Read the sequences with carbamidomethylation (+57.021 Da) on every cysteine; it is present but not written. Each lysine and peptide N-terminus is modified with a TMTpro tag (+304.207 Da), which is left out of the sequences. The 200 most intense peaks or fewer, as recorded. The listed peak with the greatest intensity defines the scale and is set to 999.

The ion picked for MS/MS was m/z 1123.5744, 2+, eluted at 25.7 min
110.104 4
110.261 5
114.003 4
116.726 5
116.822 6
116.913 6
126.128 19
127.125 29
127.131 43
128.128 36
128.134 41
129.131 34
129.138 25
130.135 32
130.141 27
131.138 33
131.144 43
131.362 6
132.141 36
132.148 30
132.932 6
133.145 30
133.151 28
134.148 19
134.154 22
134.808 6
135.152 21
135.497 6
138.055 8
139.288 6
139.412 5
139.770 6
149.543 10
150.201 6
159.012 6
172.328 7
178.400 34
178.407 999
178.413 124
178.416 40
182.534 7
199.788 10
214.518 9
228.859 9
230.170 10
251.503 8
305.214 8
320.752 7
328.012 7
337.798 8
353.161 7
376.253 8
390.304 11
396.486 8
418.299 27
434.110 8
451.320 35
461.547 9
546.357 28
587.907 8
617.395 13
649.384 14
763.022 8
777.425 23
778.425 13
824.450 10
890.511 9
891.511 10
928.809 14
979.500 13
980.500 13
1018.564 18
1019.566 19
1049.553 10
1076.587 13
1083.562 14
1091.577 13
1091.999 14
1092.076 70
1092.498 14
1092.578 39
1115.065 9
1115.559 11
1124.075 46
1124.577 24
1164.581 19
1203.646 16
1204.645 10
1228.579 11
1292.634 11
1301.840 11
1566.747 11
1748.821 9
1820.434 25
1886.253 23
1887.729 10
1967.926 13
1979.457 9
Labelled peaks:
mz,ion
451.320,y1
1228.579,y9
418.299,b1
546.357,b2
617.395,b3
777.425,b4
890.511,b5
1018.564,b6
1203.646,b8
649.384,y3-CH4SO
979.500,y7-CH4SO
1164.581,y9-CH4SO
1292.634,y10-CH4SO
390.304,a1
1091.577,parent-CH4SO(2+)
1115.065,parent-NH3(2+)
305.214,intact tag
126.128,reporter ion
127.125,reporter ion
127.131,reporter ion
128.128,reporter ion
128.134,reporter ion
129.131,reporter ion
129.138,reporter ion
130.135,reporter ion
130.141,reporter ion
131.138,reporter ion
131.144,reporter ion
132.141,reporter ion
132.148,reporter ion
133.145,reporter ion
133.151,reporter ion
134.148,reporter ion
134.154,reporter ion
135.152,reporter ion
778.425,b4 13C
891.511,b5 13C
980.500,y7-CH4SO 13C
1019.566,b6 13C
1115.559,parent-NH3(2+) 13C
1204.645,b8 13C
Possible sequences:
1) LQACLQGQSGADM[Oxidation]DK | 90%
Modified residues: oxidation on M13
Formula: C80[13C]14H158N22[15N]4O32S2
Monoisotopic mass: 2245.1328 Da
Bond coverage: 8 of 14
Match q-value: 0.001
Observed mass: 2245.134 Da

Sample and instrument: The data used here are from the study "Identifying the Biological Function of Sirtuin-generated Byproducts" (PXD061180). The analysed material came from Homo sapiens. Sample conditions: strain: HCT116; material: cell lysate; extract: soluble fraction after 48-58 °C heat gradient; multiplexed treatments: water control, O-acetyl-ADP-ribose, ADP-ribose, nicotinamide, NAD, AMP (1 mM each). The peptides result from digestion with trypsin. The instrument was Orbitrap Fusion Lumos, and the fragmentation method was HCD.